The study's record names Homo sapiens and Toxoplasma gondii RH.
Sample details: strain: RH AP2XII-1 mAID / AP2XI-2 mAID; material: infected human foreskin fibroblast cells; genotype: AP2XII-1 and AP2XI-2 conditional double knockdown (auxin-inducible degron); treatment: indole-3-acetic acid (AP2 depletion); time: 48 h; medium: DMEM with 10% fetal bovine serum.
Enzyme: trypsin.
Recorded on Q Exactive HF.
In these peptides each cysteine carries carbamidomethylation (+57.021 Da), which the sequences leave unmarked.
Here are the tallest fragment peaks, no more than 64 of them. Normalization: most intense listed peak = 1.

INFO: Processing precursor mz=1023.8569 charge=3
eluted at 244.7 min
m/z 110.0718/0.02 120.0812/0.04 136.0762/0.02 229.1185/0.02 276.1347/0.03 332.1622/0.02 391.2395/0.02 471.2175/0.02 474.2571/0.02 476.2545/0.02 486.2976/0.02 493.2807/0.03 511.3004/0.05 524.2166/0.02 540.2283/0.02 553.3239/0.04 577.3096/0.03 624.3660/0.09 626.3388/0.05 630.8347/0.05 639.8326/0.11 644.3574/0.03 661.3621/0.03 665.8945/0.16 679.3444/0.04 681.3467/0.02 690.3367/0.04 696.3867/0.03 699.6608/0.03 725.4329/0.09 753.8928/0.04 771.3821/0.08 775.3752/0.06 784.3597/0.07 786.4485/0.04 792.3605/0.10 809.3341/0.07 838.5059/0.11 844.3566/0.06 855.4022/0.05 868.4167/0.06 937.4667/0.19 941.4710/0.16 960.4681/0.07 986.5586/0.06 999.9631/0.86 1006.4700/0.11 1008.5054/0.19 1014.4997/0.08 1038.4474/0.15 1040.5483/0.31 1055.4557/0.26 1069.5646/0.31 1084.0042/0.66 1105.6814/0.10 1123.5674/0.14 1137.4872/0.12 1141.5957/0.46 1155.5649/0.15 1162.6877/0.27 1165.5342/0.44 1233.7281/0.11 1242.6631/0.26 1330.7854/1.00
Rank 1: FQTGSNSAFDVVEVEEPAGPAVLTIGLGHK (prob. 0.90)
Matched intensity: 28% | Bond coverage: 9 of 29 | Protein: Micronemal protein 1 (MIC1, O00834) | Residues: 368-397 | Taxon: Toxoplasma gondii | Order not fixed by the main ion series: F1-Q2, T3-D10, V11-E16, P20-V22, T24-I25, G26-K30
Ion assignments: 110.0718 -> imm. H; 120.0812 -> imm. F; 276.1347 -> b2; 493.2807 -> PAGPAV internal; 511.3004 -> y5; 665.8945 -> y14++; 725.4329 -> y7; 838.5059 -> y8; 1055.4557 -> b10; 1105.6814 -> y11; 1137.4872 -> b11-NH3; 1162.6877 -> y12; 1233.7281 -> y13; 1330.7854 -> y14